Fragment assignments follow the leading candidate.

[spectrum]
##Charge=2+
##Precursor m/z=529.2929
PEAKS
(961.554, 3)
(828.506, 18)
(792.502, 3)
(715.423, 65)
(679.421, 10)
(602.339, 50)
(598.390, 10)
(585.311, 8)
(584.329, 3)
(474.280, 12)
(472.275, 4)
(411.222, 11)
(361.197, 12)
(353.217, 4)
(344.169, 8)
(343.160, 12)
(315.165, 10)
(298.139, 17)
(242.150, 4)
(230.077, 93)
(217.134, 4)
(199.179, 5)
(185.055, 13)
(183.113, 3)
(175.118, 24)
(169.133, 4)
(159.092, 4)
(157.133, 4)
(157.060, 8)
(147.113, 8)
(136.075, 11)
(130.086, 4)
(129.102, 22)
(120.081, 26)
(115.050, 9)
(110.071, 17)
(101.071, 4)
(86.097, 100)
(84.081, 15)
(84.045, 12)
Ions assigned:
175.118	y1
361.197	y2
474.280	y3
602.339	y4
715.423	y5
828.506	y6
472.275	y7++
230.077	b2
343.160	b3
344.169	y2-NH3
584.329	y4-H2O
585.311	y4-NH3
315.165	a3
242.150	int IQ
84.045	Imm-Q-NH3
86.097	Imm-L/I
101.071	Imm-Q
159.092	Imm-W
Possible peptides: {"NN[+0.9840]IIQIWR": "75%", "N[+0.9840]NIIQIWR": "25%"}
These differ only in where the modification sits.

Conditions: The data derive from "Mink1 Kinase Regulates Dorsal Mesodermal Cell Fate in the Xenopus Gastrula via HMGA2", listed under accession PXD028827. In terms of species, the sample is from Xenopus tropicalis. The mass spectrometer was LTQ Orbitrap Elite.